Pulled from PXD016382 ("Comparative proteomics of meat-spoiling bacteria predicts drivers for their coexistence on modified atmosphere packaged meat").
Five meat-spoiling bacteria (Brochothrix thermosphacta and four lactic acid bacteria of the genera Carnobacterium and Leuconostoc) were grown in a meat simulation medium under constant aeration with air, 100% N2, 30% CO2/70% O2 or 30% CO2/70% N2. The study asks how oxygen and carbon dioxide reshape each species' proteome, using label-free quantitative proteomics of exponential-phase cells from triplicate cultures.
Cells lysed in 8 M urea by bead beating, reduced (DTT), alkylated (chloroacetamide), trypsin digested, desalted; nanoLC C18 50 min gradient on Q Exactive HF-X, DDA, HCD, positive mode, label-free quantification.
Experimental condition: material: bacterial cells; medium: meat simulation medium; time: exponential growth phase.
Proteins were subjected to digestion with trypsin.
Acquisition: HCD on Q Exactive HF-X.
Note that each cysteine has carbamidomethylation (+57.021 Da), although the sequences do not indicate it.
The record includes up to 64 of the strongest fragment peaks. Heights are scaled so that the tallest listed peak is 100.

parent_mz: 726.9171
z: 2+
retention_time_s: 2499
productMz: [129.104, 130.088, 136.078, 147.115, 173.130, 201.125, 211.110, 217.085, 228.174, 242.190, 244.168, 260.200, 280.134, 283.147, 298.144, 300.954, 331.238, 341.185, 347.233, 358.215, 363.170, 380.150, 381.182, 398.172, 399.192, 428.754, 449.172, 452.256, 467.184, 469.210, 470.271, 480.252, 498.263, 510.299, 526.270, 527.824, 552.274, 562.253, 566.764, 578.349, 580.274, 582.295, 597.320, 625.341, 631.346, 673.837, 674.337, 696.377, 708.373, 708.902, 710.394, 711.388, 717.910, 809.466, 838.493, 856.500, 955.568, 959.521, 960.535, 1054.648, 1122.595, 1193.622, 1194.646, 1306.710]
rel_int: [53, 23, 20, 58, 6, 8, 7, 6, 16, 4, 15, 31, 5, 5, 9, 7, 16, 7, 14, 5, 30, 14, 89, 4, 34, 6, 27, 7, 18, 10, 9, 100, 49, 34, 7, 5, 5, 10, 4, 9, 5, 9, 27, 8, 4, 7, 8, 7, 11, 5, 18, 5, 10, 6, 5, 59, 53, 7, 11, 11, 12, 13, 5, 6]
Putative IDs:
1. IN(-nh3)STVVKPANDAIK (medium)
Precursor neutral mass: 1451.820 Da
Labelled peaks: 129.104 is y1-H2O; 130.088 is y1-NH3; 147.115 is y1; 173.130 is internal TV-CO; 201.125 is internal TV; 211.110 is b2; 228.174 is internal VK; 242.190 is y2-H2O; 260.200 is y2; 280.134 is b3-H2O; 298.144 is b3; 331.238 is y3; 381.182 is b4-H2O; 398.172 is internal PAND; 399.192 is b4; 428.754 is y8²⁺; 469.210 is internal PANDA; 470.271 is a5; 480.252 is b5-H2O; 498.263 is b5; 527.824 is y10²⁺; 578.349 is y11²⁺; 582.295 is internal PANDAI; 631.346 is y6; 710.394 is y7-H2O; 717.910 is precursor-H2O²⁺; 838.493 is y8-H2O; 856.500 is y8; 955.568 is y9; 1054.648 is y10; 1122.595 is b11; 1193.622 is b12; 1306.710 is b13